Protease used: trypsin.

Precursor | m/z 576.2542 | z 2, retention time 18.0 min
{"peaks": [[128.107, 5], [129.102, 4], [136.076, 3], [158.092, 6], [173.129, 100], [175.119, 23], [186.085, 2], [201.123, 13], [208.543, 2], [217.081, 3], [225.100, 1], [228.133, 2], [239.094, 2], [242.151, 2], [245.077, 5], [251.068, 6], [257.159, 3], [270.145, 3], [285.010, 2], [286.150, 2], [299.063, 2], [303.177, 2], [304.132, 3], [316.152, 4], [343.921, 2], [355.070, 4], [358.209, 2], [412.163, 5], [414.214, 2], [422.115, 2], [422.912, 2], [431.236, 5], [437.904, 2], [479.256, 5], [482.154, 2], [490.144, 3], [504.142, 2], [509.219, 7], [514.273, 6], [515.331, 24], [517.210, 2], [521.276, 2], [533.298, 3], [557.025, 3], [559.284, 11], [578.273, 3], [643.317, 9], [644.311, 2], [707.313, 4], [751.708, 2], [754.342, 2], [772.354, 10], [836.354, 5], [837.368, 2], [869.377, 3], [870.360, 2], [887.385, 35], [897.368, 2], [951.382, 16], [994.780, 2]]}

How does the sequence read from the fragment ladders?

Precursor (2+) at m/z 576.2542: neutral mass 1150.494 Da.

y series from the C-terminal end, starting value H2O + H+ (19.018):
y1 175.119: +156.101 = R
y2 303.177: +128.058 = Q
y3 431.236: +128.059 = Q
y4 578.273: +147.037 = M(+15.99)
y5 707.313: +129.040 = E
y6 836.354: +129.041 = E
y7 951.382: +115.028 = D
MH+ minus the last y ion: 200.12 = a gap, perhaps L/I + S, or T + V

b ions read from the N-terminal end; the starting point is a proton (1.007):
b2 201.123: +200.116 = a gap, perhaps L/I + S, or T + V
b3 316.152: +115.029 = D

These steps get as far as <200.116>DEEM[+15.9949]QQR, leaving the gaps open.

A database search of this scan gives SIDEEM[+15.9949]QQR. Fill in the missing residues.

SI accounts for the 200.116 gap (calc. 200.116).
Total: 1150.492 Da calculated, 1150.494 Da from the precursor.

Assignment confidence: 0.99
Ion assignments:
| m/z | ion |
|---|---|
| 173.129 | a2 |
| 887.385 | y7-64 |
| 175.119 | y1 |
| 951.382 | y7 |
| 201.123 | b2 |
| 772.354 | y6-64 |
| 643.317 | y5-64 |
| 158.092 | y1-17 |
| 514.273 | y4-64 |
| 836.354 | y6 |
| 431.236 | y3 |
| 245.077 | int. DE |
| 316.152 | b3 |
| 707.313 | y5 |
| 217.081 | int. DE-28 |
| 578.273 | y4 |
| 286.150 | y2-17 |
| 303.177 | y2 |